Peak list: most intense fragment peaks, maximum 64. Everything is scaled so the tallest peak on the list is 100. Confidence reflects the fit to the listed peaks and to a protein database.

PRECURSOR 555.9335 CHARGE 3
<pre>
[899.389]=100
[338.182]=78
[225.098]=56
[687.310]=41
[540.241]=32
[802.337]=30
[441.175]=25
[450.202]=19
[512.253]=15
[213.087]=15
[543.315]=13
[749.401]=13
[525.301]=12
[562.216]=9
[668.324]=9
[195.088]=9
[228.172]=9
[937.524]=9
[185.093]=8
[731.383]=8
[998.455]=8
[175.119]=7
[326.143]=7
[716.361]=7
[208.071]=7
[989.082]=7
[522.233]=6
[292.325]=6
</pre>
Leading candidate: SHTDVKVPDFSDYR - 0.99
Modifications: none; Molecular formula: C73H108N20O25; Calculated monoisotopic mass: 1664.7794 Da; Cleavages seen: 10 of 13; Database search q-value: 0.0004; Order not fixed by the main ion series: S1-H2, F10-D12
Annotation: 175.119 y(1)+, 185.093 internal-PD-CO, 213.087 internal-PD, 225.098 b(2)+, 228.172 internal-VK, 326.143 b(3)+, 338.182 y(2)+, 441.175 b(4)+, 450.202 y(7)++, 522.233 b(5)-H2O+, 540.241 b(5)+, 562.216 internal-PDFSD, 687.310 y(5)+, 749.401 b(7)-H2O+, 802.337 y(6)+, 899.389 y(7)+, 998.455 y(8)+

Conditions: Sample species: Mus musculus. The peptides result from digestion with trypsin. Spectra were acquired by HCD fragmentation; the instrument was Orbitrap Exploris 480.